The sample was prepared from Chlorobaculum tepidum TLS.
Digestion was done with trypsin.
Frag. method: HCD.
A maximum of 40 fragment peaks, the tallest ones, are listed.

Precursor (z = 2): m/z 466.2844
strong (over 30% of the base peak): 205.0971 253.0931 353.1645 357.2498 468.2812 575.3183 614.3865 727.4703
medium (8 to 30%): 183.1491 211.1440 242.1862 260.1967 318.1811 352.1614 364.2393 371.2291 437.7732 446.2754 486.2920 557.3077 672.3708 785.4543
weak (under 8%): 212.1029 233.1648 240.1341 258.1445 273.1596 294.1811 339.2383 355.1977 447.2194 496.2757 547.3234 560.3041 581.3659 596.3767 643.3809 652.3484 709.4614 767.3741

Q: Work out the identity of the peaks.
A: {"y2 +IK": 260.1967, "y3 +P": 357.2498, "y4 +E": 486.2920, "y5 +K": 614.3865, "y6 +L": 727.4703, "y6^2+": 364.2393, "y7^2+ +F": 437.7732, "b2 +GF": 205.0971, "b3 +L": 318.1811, "b4 +K": 446.2754, "b5 +E": 575.3183, "b6 +P": 672.3708, "b7 +I": 785.4543, "y2-18": 242.1862, "y3-18": 339.2383, "y4-18": 468.2812, "y5-18": 596.3767, "y6-18": 709.4614, "b5-18": 557.3077, "a5": 547.3234, "internal PI-28": 183.1491, "internal PI": 211.1440, "internal KE-18": 240.1341, "internal KE": 258.1445, "internal KEP": 355.1977, "internal LKE": 371.2291}

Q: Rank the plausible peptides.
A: GFLKEPIK (99%)

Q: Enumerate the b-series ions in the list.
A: b2, b3, b4, b5, b6 and b7.

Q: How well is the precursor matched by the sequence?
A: m/z calculated: 466.2842. Resulting error: +0.4 ppm.

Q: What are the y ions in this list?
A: y2, y3, y4, y5, y6 and y7.

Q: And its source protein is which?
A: Deoxyhypusine synthase-like protein (CT0011, Q8KGF7), residues 10 to 17.